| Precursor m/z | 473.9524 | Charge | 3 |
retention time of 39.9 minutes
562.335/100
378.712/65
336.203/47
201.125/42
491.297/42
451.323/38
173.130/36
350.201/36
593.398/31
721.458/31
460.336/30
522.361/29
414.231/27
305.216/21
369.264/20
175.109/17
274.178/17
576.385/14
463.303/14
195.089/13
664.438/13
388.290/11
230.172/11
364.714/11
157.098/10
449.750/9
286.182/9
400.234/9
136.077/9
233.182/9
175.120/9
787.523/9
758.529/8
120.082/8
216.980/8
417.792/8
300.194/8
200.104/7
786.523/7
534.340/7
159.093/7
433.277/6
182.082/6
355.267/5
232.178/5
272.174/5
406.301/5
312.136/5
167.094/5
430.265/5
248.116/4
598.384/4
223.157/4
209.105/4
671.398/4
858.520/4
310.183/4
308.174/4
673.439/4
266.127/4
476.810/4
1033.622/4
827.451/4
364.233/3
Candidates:
#1 (tmtpro)-WAHGAAAK(tmtpro) 0.99
Modified residues: a TMTpro tag on the N-terminus and a TMTpro tag on K8 | Calculated mass: 1418.8280 Da | Cleavages seen: 7 of 7 | Protein: E3 SUMO-protein ligase CBX4 (Cbx4, O55187) | Position in protein: 198-205 | Protein's organism: Mus musculus | Residues the ladder does not order: none
Matched peaks: {"imm(W)": 159.093, "internal-HG-28": 167.094, "internal-HG": 195.089, "internal-GAA": 200.104, "internal-AH": 209.105, "internal-AHG": 266.127, "cleaved tag": 305.216, "b3(2+)": 350.201, "b4(2+)": 378.712, "b5(2+)": 414.231, "b6(2+)": 449.750, "y1": 451.323, "a1": 463.303, "b1": 491.297, "y2": 522.361, "a2": 534.340, "b2": 562.335, "y3": 593.398, "y4": 664.438, "a3": 671.398, "y5": 721.458, "b5": 827.451, "y6": 858.520}

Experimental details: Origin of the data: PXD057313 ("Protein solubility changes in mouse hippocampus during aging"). Source organism: Mus musculus. Sample conditions: run type: fraction series; material: hippocampus; fraction: 12. Proteins were cut into peptides with trypsin. Mass spectrometer Orbitrap Exploris 480, fragmentation HCD.